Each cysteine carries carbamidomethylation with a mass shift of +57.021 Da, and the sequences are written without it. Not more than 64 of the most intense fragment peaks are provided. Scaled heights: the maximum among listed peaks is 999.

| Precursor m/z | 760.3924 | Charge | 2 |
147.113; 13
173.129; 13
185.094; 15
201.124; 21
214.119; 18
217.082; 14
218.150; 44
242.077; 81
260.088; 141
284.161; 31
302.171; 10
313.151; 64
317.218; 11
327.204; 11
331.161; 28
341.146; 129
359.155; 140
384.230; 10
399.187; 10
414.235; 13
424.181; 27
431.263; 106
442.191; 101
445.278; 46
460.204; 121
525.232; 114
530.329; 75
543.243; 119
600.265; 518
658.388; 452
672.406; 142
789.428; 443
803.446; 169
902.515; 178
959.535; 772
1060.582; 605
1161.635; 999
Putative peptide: (carb)-DTVTTGLMGAVNVAK (confidence 85%); another sequence or form (confidence 15%)
Modifications: carbamylation on the N-terminus
Formula: C63H110N18O23S
Precursor mass error: -0.6 ppm
Neutral mass: 1518.770 Da
Order not fixed by the main ion series: D1-T2, G9-A10
Peak labels:
147.113; 13 = y1
173.129; 13 = none
185.094; 15 = none
201.124; 21 = y2-NH3
214.119; 18 = int VN
217.082; 14 = none
218.150; 44 = y2
242.077; 81 = b2-H2O
260.088; 141 = b2
284.161; 31 = int TVT-H2O
302.171; 10 = int TVT
313.151; 64 = none
317.218; 11 = y3
327.204; 11 = none
331.161; 28 = a3
341.146; 129 = b3-H2O
359.155; 140 = b3
384.230; 10 = none
399.187; 10 = none
414.235; 13 = y4-NH3
424.181; 27 = none
431.263; 106 = y4
442.191; 101 = b4-H2O
445.278; 46 = none
460.204; 121 = b4
525.232; 114 = none
530.329; 75 = y5
543.243; 119 = b5-H2O
600.265; 518 = b6-H2O
658.388; 452 = y7
672.406; 142 = none
789.428; 443 = y8
803.446; 169 = none
902.515; 178 = y9
959.535; 772 = y10
1060.582; 605 = y11
1161.635; 999 = y12

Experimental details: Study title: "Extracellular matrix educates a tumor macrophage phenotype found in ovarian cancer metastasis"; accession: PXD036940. The specimen is from Homo sapiens. The study asks whether the tumor extracellular matrix directly educates tumor-associated macrophage phenotypes in ovarian cancer omental metastasis. Patient metastatic tissues were decellularized, and their ECM composition was profiled by ECM-focused proteomics; these profiles were grouped into ECM composition groups and related to disease score and immune cell counts. Monocytes were then cultured on the decellularized tissues. The sample: clinical group: ovarian cancer metastasis; extract: ECM enrichment, urea solubilization, trypsin digest. Proteolytic enzyme: trypsin. The mass spectrometer used for acquisition was Q Exactive.